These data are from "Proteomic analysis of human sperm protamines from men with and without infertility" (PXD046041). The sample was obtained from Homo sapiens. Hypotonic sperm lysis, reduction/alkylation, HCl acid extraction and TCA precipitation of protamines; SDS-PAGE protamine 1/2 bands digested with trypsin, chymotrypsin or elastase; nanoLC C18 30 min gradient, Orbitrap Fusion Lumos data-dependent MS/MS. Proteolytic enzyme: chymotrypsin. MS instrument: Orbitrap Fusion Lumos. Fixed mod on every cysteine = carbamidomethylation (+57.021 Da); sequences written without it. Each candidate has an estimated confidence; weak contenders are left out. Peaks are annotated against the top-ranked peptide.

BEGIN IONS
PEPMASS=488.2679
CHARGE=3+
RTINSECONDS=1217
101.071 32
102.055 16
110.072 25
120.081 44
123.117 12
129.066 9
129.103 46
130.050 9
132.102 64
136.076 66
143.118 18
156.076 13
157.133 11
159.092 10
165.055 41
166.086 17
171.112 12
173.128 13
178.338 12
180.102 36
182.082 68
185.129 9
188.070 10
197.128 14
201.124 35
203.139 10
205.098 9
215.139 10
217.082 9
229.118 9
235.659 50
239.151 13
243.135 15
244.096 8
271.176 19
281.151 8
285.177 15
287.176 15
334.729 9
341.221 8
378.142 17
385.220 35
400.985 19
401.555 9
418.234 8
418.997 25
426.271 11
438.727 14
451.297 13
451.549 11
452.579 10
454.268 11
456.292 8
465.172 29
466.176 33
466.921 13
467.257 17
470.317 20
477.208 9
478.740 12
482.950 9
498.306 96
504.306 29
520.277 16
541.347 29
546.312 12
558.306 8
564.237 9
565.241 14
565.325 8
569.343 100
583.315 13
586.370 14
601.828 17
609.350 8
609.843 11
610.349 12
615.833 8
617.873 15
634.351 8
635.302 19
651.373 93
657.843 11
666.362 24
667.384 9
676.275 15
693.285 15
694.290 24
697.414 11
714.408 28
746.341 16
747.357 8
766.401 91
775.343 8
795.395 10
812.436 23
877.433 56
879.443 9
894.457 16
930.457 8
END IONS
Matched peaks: 132.102: y1 +L | 504.306: y4 +K(me2)TD | 651.373: y5 +F | 766.401: y6 +D | 894.457: y7 +Q | 385.220: b3 +VRE | 498.306: b4 +I | 569.343: b5 +A | 285.177: b5^2 | 812.436: b7 +QD | 229.118: y2-H2O | 634.351: y5-NH3 | 877.433: y7-NH3 | 438.727: y7-H2O^2 | 239.151: b2-NH3 | 795.395: b7-NH3 | 657.843: b11-NH3^2 | 541.347: a5 | 520.277: int DFK(me2)T | 101.071: imm. Q | 102.055: imm. E | 120.081: imm. F
Likeliest peptide: VREIAQDFK(me2)TDL
Estimated probability: 0.90
Theoretical neutral mass: 1461.7827 Da | Matched intensity: 39% | Bond coverage: 7 of 11 | Precursor neutral mass: 1461.782 Da | Stretches of unproven order: V1-E3, K9-D11